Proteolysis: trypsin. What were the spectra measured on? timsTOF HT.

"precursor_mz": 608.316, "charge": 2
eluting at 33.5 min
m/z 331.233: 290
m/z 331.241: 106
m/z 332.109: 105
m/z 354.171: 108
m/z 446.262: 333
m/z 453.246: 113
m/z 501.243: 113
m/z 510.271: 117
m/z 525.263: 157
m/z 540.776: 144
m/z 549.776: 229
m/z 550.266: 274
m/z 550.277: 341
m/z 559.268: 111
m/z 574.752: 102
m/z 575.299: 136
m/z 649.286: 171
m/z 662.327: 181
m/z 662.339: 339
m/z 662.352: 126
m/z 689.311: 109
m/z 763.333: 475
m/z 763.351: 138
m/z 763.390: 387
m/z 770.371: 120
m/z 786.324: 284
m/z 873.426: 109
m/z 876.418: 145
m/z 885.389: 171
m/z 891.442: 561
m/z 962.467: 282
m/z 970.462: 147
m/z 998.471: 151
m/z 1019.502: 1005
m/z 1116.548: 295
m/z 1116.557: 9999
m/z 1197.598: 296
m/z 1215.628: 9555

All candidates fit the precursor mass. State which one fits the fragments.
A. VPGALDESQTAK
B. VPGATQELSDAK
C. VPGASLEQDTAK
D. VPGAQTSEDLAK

Choice D, VPGAQTSEDLAK. Count of matched b and y ions: 5 for A, 6 for B, 5 for C and 13 for D.

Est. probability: 99%
Labelled peaks:
1116.56	y(11)
1215.63	p
1019.50	y(10)
891.44	y(8)
763.39	y(7)
662.34	y(6)
446.26	y(4)
331.23	y(3)
962.47	y(9)
550.27	y(11)-NH3++
549.78	y(11)-H2O++
885.39	b(9)
998.47	b(10)
575.30	y(5)
770.37	b(8)
453.25	b(5)
501.24	y(10)-H2O++
873.43	y(8)-H2O
332.11	int(SED)